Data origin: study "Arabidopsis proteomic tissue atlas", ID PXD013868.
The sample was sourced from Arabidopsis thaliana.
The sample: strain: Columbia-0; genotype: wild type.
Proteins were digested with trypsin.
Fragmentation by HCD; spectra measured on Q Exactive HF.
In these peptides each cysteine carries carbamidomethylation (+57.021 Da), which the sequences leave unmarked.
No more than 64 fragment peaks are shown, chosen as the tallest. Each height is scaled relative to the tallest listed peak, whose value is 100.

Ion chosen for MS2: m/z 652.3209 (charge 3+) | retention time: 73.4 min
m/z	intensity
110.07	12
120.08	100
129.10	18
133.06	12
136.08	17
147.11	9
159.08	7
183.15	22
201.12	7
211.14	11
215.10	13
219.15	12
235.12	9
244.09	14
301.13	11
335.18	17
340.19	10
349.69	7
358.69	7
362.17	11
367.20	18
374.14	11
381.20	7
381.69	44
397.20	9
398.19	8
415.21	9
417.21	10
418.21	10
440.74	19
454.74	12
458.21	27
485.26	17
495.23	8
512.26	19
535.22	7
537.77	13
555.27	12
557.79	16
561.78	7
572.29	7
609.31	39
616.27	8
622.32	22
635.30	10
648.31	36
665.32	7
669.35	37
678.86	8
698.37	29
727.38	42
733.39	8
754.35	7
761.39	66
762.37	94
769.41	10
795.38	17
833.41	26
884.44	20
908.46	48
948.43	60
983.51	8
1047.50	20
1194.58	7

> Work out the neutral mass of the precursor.
1953.941 Da, which is the difference m/z − 1.00728 multiplied by 3.

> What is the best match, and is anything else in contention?
LPHGDQLFVDAPEM(ox)IEK [0.99]

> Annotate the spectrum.
147.11,y1 +K
665.32,y5
762.37,y6 +P
381.69,y6++
833.41,y7 +A
417.21,y7++
948.43,y8 +D
1047.50,y9 +V
1194.58,y10 +F
211.14,b2 +LP
648.31,b6
761.39,b7 +L
381.20,b7++
908.46,b8 +F
454.74,b8++
561.78,b10++ +VD
129.10,y1-H2O
698.37,y6-CH4SO
349.69,y6-CH4SO++
769.41,y7-CH4SO
884.44,y8-CH4SO
983.51,y9-CH4SO
795.38,y14-H2O++
183.15,a2
215.10,internal VD
235.12,internal PH
244.09,internal DQ
362.17,internal FVD
374.14,internal PEM(ox)
616.27,internal PEM(ox)IE
110.07,imm. H
120.08,imm. F

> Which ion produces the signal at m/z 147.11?
mz=147.11; ion=y1; description=the last residue (K), charge 1+

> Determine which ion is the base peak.
m/z: 120.08 | Ion: imm. F | Description: the immonium ion of phenylalanine

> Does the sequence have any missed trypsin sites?
No missed cleavages.